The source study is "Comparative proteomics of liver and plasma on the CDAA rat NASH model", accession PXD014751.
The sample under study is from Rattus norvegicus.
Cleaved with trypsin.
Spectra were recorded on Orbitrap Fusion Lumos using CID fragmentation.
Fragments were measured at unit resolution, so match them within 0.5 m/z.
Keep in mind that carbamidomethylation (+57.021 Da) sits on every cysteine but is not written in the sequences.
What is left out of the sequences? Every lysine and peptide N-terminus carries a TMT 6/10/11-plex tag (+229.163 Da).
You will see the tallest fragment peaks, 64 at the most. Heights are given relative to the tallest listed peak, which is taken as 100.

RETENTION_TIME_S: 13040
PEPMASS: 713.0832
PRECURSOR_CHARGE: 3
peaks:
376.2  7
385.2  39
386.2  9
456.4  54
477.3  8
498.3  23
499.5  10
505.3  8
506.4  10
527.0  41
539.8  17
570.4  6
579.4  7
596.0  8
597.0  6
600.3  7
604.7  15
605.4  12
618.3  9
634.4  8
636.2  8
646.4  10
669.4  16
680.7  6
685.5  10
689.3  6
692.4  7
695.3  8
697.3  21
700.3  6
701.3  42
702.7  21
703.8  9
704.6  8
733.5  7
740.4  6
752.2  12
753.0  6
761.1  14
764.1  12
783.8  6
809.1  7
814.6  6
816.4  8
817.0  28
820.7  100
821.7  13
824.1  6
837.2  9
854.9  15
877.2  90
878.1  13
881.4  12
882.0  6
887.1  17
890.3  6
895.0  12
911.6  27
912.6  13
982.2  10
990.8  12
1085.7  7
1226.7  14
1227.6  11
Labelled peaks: y6^2 (456.4); b7^2 (527.0); b8^2 (570.4); b4 (740.4); y5 (814.6); b13^2 (824.1); y6 (911.6); y6 iso1 (912.6); y8 (1085.7); b9 (1226.7); b9 iso1 (1227.6)
Suggested sequence: NPLWVNVSSPPLLKD (70%); none of these (30%)
Precursor neutral mass: 2136.228 Da